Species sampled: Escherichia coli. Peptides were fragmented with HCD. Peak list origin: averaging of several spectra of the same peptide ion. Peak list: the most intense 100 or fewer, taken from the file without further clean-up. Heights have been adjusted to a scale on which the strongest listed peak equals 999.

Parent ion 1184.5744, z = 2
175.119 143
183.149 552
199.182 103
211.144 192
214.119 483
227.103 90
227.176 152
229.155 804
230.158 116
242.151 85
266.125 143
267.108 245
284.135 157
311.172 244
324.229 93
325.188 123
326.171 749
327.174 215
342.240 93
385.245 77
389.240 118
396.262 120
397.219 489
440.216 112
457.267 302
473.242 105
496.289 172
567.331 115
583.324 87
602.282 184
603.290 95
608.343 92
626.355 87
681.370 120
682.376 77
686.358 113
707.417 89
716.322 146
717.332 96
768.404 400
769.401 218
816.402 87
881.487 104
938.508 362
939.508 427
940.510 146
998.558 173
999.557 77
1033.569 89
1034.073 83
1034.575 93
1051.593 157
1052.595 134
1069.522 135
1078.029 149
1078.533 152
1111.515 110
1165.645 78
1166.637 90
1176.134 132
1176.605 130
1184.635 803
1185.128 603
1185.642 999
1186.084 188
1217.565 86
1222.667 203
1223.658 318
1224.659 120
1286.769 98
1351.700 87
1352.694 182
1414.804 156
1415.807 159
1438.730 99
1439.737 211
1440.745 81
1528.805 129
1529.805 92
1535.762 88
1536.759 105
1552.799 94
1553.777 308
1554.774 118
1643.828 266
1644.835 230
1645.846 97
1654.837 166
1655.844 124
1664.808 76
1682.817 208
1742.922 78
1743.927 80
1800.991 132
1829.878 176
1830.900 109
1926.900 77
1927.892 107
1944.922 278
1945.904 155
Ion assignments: 284.135 = y2, 397.219 = y3, 496.289 = y4, 567.331 = y5, 681.370 = y6, 768.404 = y7, 881.487 = y8, 938.508 = y9, 1051.593 = y10, 1166.637 = y11, 1223.658 = y12, 1352.694 = y13, 1439.737 = y14, 1553.777 = y15, 1682.817 = y16, 1829.878 = y17, 1944.922 = y18, 1078.029 = y20^2+, 214.119 = b2, 311.172 = b3, 686.358 = b6, 266.125 = y2-H2O, 267.108 = y2-NH3, 1033.569 = y10-H2O, 1535.762 = y15-H2O, 1536.759 = y15-NH3, 1664.808 = y16-H2O, 1926.900 = y18-H2O, 1927.892 = y18-NH3, 1069.522 = y20-NH3^2+, 325.188 = internal-NPI, 326.171 = internal-PID, 440.216 = internal-NPID, 473.242 = internal-PIDF, 602.282 = internal-PIDFE, 716.322 = internal-PIDFEN, 327.174 = internal-PID M+1, 603.290 = internal-PIDFE M+1, 682.376 = y6 M+1, 717.332 = internal-PIDFEN M+1, 769.401 = y7 M+1, 939.508 = y9 M+1, 940.510 = y9 M+2, 1034.575 = y10-H2O M+1, 1052.595 = y10 M+1, 1078.533 = y20^2+ M+1, 1224.659 = y12 M+1, 1440.745 = y14 M+1, 1554.774 = y15 M+1, 1830.900 = y17 M+1, 1945.904 = y18 M+1
Plausible peptides:
- VNPIDFENSEGN[Deamidated]LGLSNAVLQH - about even, 55%
- VNPIDFEN[Deamidated]SEGNLGLSNAVLQH - about even, 40%
Too few site-determining ions to place the modification firmly.
From protein: Adenylosuccinate lyase (purB, P0AB89)
Residues: 302-323
Taxon: Escherichia coli